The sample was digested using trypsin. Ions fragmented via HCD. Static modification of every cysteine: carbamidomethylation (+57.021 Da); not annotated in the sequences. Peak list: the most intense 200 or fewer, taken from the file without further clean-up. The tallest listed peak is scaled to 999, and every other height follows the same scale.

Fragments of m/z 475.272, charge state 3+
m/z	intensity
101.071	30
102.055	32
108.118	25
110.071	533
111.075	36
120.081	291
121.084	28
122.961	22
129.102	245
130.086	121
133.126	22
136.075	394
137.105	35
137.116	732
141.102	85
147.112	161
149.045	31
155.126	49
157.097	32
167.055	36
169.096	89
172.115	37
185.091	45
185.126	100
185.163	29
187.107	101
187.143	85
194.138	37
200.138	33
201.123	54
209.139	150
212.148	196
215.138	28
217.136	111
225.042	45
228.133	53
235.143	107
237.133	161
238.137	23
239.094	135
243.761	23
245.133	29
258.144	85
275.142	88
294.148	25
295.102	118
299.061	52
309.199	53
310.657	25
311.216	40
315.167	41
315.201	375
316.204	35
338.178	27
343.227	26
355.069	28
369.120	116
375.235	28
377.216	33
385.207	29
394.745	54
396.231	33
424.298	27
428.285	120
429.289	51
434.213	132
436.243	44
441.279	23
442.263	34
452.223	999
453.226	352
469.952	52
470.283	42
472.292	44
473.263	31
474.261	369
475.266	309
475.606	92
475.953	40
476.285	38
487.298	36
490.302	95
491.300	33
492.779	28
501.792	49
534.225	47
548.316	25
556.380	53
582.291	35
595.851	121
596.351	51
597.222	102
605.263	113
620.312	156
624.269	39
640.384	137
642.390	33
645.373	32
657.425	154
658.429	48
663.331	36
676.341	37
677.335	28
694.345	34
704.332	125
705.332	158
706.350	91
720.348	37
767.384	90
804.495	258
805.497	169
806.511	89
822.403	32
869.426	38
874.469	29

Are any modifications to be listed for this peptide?
No, none.

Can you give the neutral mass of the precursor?
1422.794 Da, the result of (m/z minus 1.00728) times 3.

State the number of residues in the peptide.
Residues: 13.

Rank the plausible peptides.
HVTNPAFTKLPAK
Certainty: 99%

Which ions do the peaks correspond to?
b4: 452.223
imm H: 110.071
y3: 315.201
b4 iso1: 453.226
imm F: 120.081
y7: 804.495
y1-H2O: 129.102
y7 iso1: 805.497
b2: 237.133
y1: 147.112
b6: 620.312
y6: 657.425
a2: 209.139
b4-H2O: 434.213
y1-NH3: 130.086
y4: 428.285
int FTKL: 490.302
b7: 767.384
int PA: 169.096
b5^2+: 275.142
int PA-CO: 141.102
y2-NH3: 201.123
y5: 556.380
y4 iso1: 429.289
y6 iso1: 658.429
int VTN: 315.167
imm H iso1: 111.075
y3 iso1: 316.204
int FTK: 377.216
y2-H2O: 200.138
imm F iso1: 121.084
b3: 338.178
b6^2+: 310.657
b2 iso1: 238.137